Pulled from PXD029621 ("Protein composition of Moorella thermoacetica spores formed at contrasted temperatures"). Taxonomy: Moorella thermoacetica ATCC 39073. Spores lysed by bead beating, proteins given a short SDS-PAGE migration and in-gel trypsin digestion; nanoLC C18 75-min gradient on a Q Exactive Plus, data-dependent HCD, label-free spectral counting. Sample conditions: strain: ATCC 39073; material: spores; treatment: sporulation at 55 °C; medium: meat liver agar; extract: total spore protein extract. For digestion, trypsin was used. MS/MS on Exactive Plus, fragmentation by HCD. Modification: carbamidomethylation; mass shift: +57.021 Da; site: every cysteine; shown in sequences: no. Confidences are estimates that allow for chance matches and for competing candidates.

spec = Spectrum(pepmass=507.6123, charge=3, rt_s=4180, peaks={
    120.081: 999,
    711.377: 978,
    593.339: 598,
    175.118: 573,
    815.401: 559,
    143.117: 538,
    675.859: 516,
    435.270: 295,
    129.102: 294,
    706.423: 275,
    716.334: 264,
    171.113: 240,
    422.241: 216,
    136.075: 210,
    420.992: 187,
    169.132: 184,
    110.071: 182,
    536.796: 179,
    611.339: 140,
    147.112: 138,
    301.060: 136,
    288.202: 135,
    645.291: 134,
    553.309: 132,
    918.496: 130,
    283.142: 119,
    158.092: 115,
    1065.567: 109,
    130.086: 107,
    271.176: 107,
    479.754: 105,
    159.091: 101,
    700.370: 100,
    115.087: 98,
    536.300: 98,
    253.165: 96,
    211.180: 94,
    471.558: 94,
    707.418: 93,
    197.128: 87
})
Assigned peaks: 175.118 = y1+, 288.202 = y2+, 435.270 = y3+, 593.339 = y5+, 706.423 = y6+, 918.496 = y8+, 1065.567 = y9+, 611.339 = y10++, 675.859 = y11++, 711.377 = y12++, 171.113 = b2+, 700.370 = b6+, 815.401 = b7+, 158.092 = y1-NH3+, 271.176 = y2-NH3+, 143.117 = a2+, 120.081 = immonium F
Ranked matches: {"VAERFPDLSAFLR": "very high"}
Mods: none; Formula: C70H109N19O19; Theoretical neutral mass: 1519.8147 Da; Precursor error: +0.2 ppm; Share of listed intensity explained: 66%; Order taken from the database: S9-A10